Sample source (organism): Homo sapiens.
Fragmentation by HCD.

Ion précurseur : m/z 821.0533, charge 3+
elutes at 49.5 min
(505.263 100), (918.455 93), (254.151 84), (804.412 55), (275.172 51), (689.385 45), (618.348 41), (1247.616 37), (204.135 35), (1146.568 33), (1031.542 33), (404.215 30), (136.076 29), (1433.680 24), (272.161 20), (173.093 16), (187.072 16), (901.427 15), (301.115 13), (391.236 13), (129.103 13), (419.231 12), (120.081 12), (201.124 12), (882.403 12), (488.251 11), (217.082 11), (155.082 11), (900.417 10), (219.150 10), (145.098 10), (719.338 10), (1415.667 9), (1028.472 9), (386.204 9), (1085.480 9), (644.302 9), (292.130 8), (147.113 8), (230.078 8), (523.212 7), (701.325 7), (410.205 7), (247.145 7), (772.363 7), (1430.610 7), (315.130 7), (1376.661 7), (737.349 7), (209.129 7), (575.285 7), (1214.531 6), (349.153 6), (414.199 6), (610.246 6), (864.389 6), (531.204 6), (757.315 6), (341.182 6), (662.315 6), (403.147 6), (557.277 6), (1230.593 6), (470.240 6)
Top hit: ATVFSSSGYQGETDLNDAITEAGK
Confidence: 0.99
PTMs: none
Precursor error: +3.6 ppm
Share of listed intensity explained: 92%
Source protein: Sorting nexin-9 (SNX9, Q9Y5X1)
Order not fixed by the main ion series: A1-T2, S5-G8
Fragment matches: 120.08 is imm. F; 129.10 is y1-H2O; 136.08 is imm. Y; 145.10 is a2; 147.11 is y1; 155.08 is b2-H2O; 173.09 is b2; 187.07 is int GE; 201.12 is int TV; 204.14 is y2; 217.08 is int TD; 219.15 is int VF-CO; 230.08 is int ND; 247.15 is int VF; 254.15 is b3-H2O; 272.16 is b3; 275.17 is y3; 292.13 is int YQ; 301.12 is int NDA; 315.13 is int QGE; 349.15 is int GYQ; 386.20 is y4-H2O; 391.24 is a4; 403.15 is int GETD; 404.22 is y4; 414.20 is int LNDA; 419.23 is b4; 488.25 is b5-H2O; 505.26 is y5; 575.29 is b6-H2O; 618.35 is y6; 662.32 is b7-H2O; 689.39 is y7; 719.34 is b8-H2O; 737.35 is b8; 772.36 is y15-H2O(2+); 804.41 is y8; 882.40 is b9-H2O; 900.42 is b9; 901.43 is y9-NH3; 918.46 is y9; 1028.47 is b10; 1031.54 is y10; 1146.57 is y11; 1214.53 is b12; 1230.59 is y12-NH3; 1247.62 is y12; 1376.66 is y13; 1415.67 is y14-H2O; 1430.61 is b14; 1433.68 is y14